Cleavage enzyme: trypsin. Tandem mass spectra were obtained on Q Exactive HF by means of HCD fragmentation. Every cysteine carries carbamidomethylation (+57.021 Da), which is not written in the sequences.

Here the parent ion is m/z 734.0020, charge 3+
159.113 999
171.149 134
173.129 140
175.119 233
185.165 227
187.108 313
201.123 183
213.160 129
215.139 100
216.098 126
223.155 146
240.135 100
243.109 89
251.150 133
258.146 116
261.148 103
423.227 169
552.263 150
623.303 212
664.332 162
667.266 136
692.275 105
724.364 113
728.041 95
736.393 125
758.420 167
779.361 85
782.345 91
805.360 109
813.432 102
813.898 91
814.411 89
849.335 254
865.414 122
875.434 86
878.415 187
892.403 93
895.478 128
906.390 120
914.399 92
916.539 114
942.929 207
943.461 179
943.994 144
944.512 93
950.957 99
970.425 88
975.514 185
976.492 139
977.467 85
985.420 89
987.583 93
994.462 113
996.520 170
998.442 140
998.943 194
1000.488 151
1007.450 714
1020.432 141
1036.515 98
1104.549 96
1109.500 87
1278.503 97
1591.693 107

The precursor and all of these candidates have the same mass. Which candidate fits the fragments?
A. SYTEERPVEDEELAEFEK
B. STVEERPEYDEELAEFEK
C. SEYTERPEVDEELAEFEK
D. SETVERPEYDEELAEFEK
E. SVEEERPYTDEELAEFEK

E (SVEEERPYTDEELAEFEK).

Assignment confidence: almost certain
Ions assigned: a2 (159.113), b2 (187.108), y2-H2O (258.146), y3 (423.227), y4 (552.263), y5 (623.303), y6 (736.393), y13-NH3++ (805.360), y13++ (813.898), y7 (865.414), y14++ (878.415), y15++ (942.929), y8 (994.462), y16-H2O++ (998.442), y16-NH3++ (998.943), y16++ (1007.450), y9 (1109.500)